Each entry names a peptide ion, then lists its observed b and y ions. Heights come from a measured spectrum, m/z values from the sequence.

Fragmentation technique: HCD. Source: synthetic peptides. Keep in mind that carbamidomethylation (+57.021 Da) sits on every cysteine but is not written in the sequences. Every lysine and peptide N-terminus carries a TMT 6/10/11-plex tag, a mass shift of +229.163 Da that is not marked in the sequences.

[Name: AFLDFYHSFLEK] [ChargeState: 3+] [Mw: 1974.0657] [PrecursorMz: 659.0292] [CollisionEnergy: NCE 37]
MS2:
676.39: 999 b4
852.50: 829 y5
823.46: 779 b5
376.28: 719 y1
986.52: 709 b6
765.47: 549 y4
505.32: 509 y2
618.40: 450 y3
605.81: 230 b8²⁺
495.28: 180 y6²⁺
562.29: 170 b7²⁺
989.56: 140 y6
301.21: 100 b1
561.36: 80 b3
448.28: 70 b2
650.35: 70 y8²⁺
679.34: 30 b9²⁺
//

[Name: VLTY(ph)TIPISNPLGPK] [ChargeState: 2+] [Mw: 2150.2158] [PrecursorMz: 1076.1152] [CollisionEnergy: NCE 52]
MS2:
329.24: 999 b1
442.32: 529 b2
543.37: 370 b3
473.33: 230 y2
376.28: 200 y1
530.35: 200 y3
786.40: 100 b4
887.45: 60 b5
643.43: 30 y4
//

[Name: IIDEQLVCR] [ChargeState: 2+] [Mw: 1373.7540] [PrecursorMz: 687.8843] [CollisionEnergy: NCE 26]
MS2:
571.37: 999 b3
804.40: 979 y6
1032.51: 659 y8
343.25: 480 b1
1040.62: 340 b7
941.55: 330 b6
828.47: 300 b5
675.36: 290 y5
919.43: 290 y7
700.41: 280 b4
175.12: 260 y1
456.34: 220 b2
1200.65: 180 b8
335.15: 70 y2
434.22: 50 y3
547.30: 50 y4
//

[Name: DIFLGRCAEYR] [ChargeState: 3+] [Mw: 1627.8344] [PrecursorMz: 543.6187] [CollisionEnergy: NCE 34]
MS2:
646.34: 999 b9²⁺
338.18: 799 y2
605.35: 320 b3
642.83: 300 y10²⁺
458.28: 230 b2
175.12: 220 y1
345.20: 180 b1
698.29: 170 y5
466.28: 130 b6²⁺
538.26: 120 y4
727.87: 120 b10²⁺
581.82: 100 b8²⁺
718.43: 70 b4
467.22: 40 y3
546.30: 40 b7²⁺
586.29: 40 y9²⁺
775.46: 40 b5
349.65: 20 y5²⁺
456.21: 20 y7²⁺
512.75: 20 y8²⁺
1291.67: 10 b9
//

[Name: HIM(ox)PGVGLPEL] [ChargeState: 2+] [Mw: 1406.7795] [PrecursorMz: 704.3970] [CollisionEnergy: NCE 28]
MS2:
358.20: 999 y3
469.26: 470 b7²⁺
1050.60: 450 b8
627.35: 170 b3
525.80: 130 b8²⁺
440.75: 80 b6²⁺
880.49: 80 b6
937.51: 70 b7
638.85: 60 b10²⁺
391.22: 50 b5²⁺
480.31: 50 b2
781.45: 50 y8
261.14: 30 y2
471.28: 30 y4
367.23: 20 b1
574.33: 20 b9²⁺
528.30: 10 y5
//

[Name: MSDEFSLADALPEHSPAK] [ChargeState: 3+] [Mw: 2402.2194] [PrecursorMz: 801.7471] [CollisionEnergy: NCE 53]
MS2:
563.27: 999 b3
692.31: 809 b4
544.37: 539 y3
376.28: 509 y1
361.21: 290 b1
839.38: 270 b5
926.41: 230 b6
447.31: 220 y2
631.40: 210 y4
448.24: 150 b2
1225.56: 80 b9
1039.50: 30 b7
272.69: 20 y3²⁺
768.46: 20 y5
1110.53: 20 b8
//

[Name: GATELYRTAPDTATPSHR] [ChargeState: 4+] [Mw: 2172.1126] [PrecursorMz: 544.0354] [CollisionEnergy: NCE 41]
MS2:
702.87: 999 b11²⁺
496.26: 619 y4
596.83: 240 b9²⁺
597.31: 240 y5
175.12: 210 y1
753.39: 200 b12²⁺
399.21: 190 y3
248.63: 160 y4²⁺
588.32: 140 b4
561.31: 90 b8²⁺
510.79: 80 b7²⁺
701.40: 80 b5
788.91: 60 b13²⁺
312.18: 50 y2
668.35: 50 y6
358.23: 30 b2
459.28: 30 b3
864.47: 30 b6
287.19: 20 b1
299.16: 20 y5²⁺
645.36: 10 b10²⁺
//

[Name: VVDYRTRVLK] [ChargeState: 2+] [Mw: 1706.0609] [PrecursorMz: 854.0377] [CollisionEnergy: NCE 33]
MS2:
582.87: 999 y7²⁺
543.33: 500 b3
1164.74: 270 y7
376.28: 170 y1
666.40: 120 b9²⁺
329.24: 70 b1
428.31: 50 b2
588.43: 50 y3
640.39: 50 y8²⁺
689.92: 50 y9²⁺
489.36: 40 y2
609.86: 30 b8²⁺
744.53: 30 y4
862.50: 30 b5
1331.80: 30 b9
706.40: 20 b4
//

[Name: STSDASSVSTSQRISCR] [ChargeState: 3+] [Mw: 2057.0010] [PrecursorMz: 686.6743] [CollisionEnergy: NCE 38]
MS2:
719.86: 999 y13²⁺
620.31: 819 b4
175.12: 380 y1
865.41: 350 b7
691.35: 310 b5
942.45: 240 b16²⁺
778.38: 230 b6
535.27: 220 y4
422.18: 190 y3
871.41: 180 y16²⁺
762.38: 170 b13²⁺
317.20: 150 b1
820.89: 110 y15²⁺
964.48: 110 b8
410.22: 90 y6²⁺
418.25: 80 b2
335.15: 70 y2
505.28: 70 b3
777.37: 70 y14²⁺
862.44: 70 b15²⁺
504.26: 60 y8²⁺
906.46: 60 y7
547.77: 50 y9²⁺
597.31: 50 y10²⁺
453.73: 40 y7²⁺
640.82: 40 y11²⁺
818.92: 40 b14²⁺
819.43: 30 y6
1051.51: 20 b9
//

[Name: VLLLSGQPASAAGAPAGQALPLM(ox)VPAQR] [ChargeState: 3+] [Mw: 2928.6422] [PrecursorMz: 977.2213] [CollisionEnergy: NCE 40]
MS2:
940.60: 999 b7
555.41: 519 b3
668.49: 500 b4
471.27: 340 y4
442.32: 320 b2
927.51: 280 y8
755.52: 260 b5
329.24: 190 b1
812.54: 190 b6
175.12: 150 y1
570.34: 120 y5
1465.86: 90 b14
1464.80: 80 y14
1040.59: 60 y9
1108.69: 60 b9
1195.72: 60 b10
717.37: 40 y6
1111.63: 40 y10
1337.80: 40 b12
1394.82: 40 b13
1266.76: 30 b11
303.18: 20 y2
374.21: 20 y3
464.26: 20 y8²⁺
1296.71: 20 y12
//

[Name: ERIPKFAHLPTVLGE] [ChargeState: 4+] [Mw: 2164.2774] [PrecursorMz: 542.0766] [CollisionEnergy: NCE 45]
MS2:
479.96: 999 b8³⁺
719.44: 579 b8²⁺
517.66: 420 b9³⁺
205.08: 350 y2
148.06: 330 y1
650.91: 280 b7²⁺
775.98: 120 b9²⁺
434.28: 110 b7³⁺
550.01: 100 b10³⁺
615.39: 80 b6²⁺
628.40: 60 b3
583.69: 50 b11³⁺
258.16: 30 b2²⁺
318.17: 30 y3
515.31: 30 b2
541.86: 30 b5²⁺
410.60: 20 b6³⁺
359.21: 10 b1
1300.81: 10 b7
//